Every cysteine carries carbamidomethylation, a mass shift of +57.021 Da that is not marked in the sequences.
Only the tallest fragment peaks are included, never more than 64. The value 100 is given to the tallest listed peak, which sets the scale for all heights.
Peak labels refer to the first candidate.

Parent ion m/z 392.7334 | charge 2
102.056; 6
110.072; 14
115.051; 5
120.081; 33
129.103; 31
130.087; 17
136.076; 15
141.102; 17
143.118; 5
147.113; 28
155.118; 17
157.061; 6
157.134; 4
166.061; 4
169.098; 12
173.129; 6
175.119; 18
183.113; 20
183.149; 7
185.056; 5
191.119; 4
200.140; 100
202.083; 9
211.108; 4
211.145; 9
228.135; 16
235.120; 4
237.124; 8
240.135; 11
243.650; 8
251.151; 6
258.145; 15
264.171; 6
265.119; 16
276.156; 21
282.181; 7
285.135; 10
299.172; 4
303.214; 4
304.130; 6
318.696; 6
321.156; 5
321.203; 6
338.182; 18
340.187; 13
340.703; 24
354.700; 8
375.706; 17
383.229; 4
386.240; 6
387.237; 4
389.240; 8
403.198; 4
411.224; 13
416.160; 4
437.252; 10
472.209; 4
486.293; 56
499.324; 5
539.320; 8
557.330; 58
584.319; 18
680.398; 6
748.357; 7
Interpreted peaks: 200.140 -> a2 | 557.330 -> y5 | 486.293 -> y4 | 129.103 -> y1-H2O | 147.113 -> y1 | 276.156 -> y2 | 141.102 -> int AP-CO | 130.087 -> y1-NH3 | 228.135 -> b2 | 258.145 -> y2-H2O | 340.187 -> int PLE | 411.224 -> int APLE | 169.098 -> int AP | 211.145 -> int PL | 539.320 -> y5-H2O | 389.240 -> y3 | 243.650 -> y4^2+ | 183.149 -> int PL-CO | 282.181 -> int IAP | 102.056 -> immonium E | 299.172 -> b3 | 211.108 -> b2-NH3
Proposed sequence: NIAPLEK, high, 99%
Formula: C35H61N9O11; Calculated mass: 783.4491 Da; Error: +4.1 ppm; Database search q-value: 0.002; Source protein: Major antigen-like (LOC116302485, A0A6P8ILG1); Protein positions: 480-486; Measured neutral mass: 783.452 Da; Specificity: one end was not made by the enzyme

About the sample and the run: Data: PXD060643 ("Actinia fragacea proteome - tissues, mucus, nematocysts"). Sample origin: Actinia fragacea. Sample conditions: extract: SDT buffer protein extract, trypsin digest. Proteins were proteolysed with trypsin. The fragmentation method was HCD, and the measurements were made on Q Exactive HF.